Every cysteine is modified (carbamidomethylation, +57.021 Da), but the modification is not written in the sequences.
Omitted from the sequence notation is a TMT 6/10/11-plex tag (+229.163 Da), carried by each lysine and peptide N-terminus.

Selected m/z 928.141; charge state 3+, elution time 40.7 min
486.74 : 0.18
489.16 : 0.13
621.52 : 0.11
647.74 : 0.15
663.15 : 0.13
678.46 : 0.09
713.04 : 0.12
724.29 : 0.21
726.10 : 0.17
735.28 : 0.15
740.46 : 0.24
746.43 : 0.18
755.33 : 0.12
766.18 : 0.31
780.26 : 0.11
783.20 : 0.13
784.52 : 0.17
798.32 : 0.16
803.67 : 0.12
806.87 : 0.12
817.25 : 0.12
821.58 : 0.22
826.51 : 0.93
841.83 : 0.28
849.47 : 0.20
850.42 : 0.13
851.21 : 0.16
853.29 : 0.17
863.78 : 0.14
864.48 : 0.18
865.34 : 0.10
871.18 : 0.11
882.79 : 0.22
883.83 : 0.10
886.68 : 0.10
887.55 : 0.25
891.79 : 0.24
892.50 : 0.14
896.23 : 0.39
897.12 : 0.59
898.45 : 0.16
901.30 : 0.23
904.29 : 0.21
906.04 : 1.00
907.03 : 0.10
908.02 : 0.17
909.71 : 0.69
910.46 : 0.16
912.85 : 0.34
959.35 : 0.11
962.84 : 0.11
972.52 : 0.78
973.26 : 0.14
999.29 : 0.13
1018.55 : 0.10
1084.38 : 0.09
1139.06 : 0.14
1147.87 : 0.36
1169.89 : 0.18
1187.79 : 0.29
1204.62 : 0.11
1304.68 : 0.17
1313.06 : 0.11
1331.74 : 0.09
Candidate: KADSCTNSEGSSQPEEQLK (90%)
PTMs: only the fixed ones; Formula: C106[13C]12H195N28[15N]3O43S; Intensity explained: 30%; Cleavages seen: 6 of 18; Source protein: Transcription factor 20 (TCF20, Q9UGU0); Species: Homo sapiens; Observed mass: 2781.401 Da; Residues the ladder does not order: K1-E9, G10-S11, P14-E15, E16-Q17, L18-K19
Identified fragments: 906.04 -> b13^2; 972.52 -> y6; 897.12 -> b13-H2O^2; 1147.87 -> b17^2; 1187.79 -> y8; 841.83 -> b12^2; 746.43 -> y4; 1304.68 -> b8-H2O; 798.32 -> b11^2; 489.16 -> y2; 755.33 -> b10^2 or b3-H2O; 1331.74 -> y10

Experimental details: The origin of the sample is Homo sapiens. Conditions of this sample: fraction: 18. Protein cleavage by trypsin. Mass spectrometer Orbitrap Fusion Lumos, fragmentation CID. MS2 resolution: low (0.5 m/z tolerance).